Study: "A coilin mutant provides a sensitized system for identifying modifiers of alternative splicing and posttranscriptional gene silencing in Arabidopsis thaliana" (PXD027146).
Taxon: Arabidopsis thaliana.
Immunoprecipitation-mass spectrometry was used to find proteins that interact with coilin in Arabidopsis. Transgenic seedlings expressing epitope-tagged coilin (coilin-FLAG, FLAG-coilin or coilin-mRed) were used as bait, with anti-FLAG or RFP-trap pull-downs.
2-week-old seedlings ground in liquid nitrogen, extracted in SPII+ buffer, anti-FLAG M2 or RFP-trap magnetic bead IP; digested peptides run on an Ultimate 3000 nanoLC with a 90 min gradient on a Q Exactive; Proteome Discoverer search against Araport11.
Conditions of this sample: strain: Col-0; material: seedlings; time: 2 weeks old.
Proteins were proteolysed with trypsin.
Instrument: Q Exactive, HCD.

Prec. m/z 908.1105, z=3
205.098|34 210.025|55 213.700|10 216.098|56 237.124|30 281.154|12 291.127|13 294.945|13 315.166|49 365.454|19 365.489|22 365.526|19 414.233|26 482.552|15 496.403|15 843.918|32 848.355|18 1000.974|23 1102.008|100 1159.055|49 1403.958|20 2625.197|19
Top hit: SQVVKEGYTIHGNTGDQWSDLLGFA (strong, 90%)
Modified residues: none
Theoretical neutral mass: 2721.3035 Da
Intensity explained: 54%
Observed mass: 2721.310 Da
Peptide ends: one end was not made by the enzyme
Fragment assignments:
  205.098 int. GF
  216.098 b2
  237.124 y2
  315.166 b3
  414.233 b4
  843.918 b16^2+
  1000.974 b18^2+
  1102.008 b20^2+